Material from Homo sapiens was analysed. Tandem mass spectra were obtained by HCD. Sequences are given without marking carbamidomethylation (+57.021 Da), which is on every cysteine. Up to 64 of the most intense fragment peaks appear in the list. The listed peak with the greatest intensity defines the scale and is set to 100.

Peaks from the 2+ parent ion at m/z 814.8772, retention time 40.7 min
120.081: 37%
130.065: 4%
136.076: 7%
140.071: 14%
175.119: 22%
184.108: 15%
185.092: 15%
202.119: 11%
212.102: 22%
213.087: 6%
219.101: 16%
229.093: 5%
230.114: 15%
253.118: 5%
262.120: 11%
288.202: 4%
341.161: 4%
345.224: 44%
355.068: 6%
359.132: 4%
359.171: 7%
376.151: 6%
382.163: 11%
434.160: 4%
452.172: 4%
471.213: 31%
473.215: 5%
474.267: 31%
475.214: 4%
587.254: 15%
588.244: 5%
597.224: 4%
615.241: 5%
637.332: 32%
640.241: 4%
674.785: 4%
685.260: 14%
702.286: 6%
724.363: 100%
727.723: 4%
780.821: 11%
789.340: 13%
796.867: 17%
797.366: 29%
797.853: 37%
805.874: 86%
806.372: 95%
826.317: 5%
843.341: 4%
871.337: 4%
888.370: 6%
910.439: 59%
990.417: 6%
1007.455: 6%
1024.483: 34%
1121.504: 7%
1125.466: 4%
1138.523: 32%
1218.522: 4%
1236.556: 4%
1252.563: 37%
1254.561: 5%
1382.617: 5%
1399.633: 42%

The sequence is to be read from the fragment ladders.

Precursor record: m/z 814.8772 | charge 2+ | neutral mass 1627.740 Da.

Starting from water plus a proton (19.018), the y series reads from the C-terminus:
y1 175.119: +156.101 = R
y2 288.202: +113.083 = L/I
y3 345.224: +57.022 = G
y4 474.267: +129.043 = E
y5 637.332: +163.065 = Y
y6 724.363: +87.031 = S
y7 910.439: +186.076 = W
y8 1024.483: +114.044 = N
y9 1138.523: +114.040 = N
y10 1252.563: +114.040 = N
y11 1399.633: +147.070 = F
Step from the final y ion to the whole peptide (MH+): 229.11 = a gap that may be Q + T (this step gives no order)

From these steps alone: [229.11 Da]FNNNWSYEGLR. Each L may be isoleucine.

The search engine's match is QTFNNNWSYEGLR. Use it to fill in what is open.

Gap 229.11 -> QT (229.106)
Peptide mass: 1627.738 Da (calculated).

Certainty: near certain
Ions assigned: 120.081 = imm. F, 136.076 = imm. Y, 175.119 = y_1, 202.119 = a_2, 212.102 = b_2-H2O, 213.087 = b_2-NH3, 229.093 = int. NN, 230.114 = b_2, 262.120 = int. FN, 288.202 = y_2, 345.224 = y_3, 359.171 = b_3-H2O, 473.215 = b_4-H2O, 474.267 = y_4, 587.254 = b_5-H2O, 588.244 = b_5-NH3, 637.332 = y_5, 702.286 = b_6-NH3, 724.363 = y_6, 805.874 = p-H2O++, 806.372 = p-NH3++, 888.370 = b_7-NH3, 910.439 = y_7, 1007.455 = y_8-NH3, 1024.483 = y_8, 1121.504 = y_9-NH3, 1138.523 = y_9, 1252.563 = y_10, 1382.617 = y_11-NH3, 1399.633 = y_11